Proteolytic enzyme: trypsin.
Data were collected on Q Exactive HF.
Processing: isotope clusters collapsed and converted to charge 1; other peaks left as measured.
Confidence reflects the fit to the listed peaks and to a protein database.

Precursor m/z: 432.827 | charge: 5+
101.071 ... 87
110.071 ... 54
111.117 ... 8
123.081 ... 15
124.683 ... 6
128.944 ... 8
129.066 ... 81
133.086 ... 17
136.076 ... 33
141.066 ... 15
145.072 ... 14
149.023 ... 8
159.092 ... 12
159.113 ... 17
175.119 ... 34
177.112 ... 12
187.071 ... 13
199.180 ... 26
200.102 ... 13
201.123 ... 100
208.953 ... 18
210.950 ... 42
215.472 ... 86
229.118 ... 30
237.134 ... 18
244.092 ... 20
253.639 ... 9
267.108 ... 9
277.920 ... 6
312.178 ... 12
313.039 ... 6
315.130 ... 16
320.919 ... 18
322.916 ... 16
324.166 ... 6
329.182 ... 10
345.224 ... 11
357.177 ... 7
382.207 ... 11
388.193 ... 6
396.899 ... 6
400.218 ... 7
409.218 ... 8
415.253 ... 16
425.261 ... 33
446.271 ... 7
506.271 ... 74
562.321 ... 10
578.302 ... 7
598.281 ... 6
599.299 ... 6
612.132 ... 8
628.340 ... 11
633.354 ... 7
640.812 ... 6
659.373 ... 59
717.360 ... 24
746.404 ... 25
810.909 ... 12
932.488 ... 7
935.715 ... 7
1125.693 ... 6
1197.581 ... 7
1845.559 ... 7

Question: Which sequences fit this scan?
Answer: AGADIISVHVEHNASPHLHR (confidence 0.99)

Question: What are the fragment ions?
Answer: [(101.071, "a2"), (129.066, "b2"), (659.373, "y5"), (110.071, "imm. H"), (175.119, "y1"), (425.261, "y3"), (746.404, "y6"), (717.360, "y12 2+"), (244.092, "int GAD"), (315.130, "b4"), (200.102, "b3"), (312.178, "y2"), (562.321, "y4"), (357.177, "int GADI"), (400.218, "y7-H2O 2+"), (1197.581, "y10"), (578.302, "y15 3+"), (599.299, "y10 2+"), (324.166, "int SVH")]

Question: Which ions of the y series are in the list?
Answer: y1, y2, y3, y4, y5, y6, y10, y12 and y15.